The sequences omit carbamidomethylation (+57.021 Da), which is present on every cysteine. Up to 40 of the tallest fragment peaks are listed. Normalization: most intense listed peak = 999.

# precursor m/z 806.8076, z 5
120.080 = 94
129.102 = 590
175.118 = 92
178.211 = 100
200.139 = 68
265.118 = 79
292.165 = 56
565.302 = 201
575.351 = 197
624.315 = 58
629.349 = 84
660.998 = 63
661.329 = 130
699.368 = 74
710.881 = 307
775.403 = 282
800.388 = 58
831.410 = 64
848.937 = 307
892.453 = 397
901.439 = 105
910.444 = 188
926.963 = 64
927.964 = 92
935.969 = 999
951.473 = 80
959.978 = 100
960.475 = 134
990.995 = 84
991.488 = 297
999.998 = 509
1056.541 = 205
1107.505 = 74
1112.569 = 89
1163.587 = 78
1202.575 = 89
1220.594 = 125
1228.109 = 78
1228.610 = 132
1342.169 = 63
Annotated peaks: none
Best hit: no confident match

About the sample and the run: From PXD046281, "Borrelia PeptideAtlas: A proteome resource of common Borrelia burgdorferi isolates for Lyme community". The biological material was derived from Borreliella burgdorferi.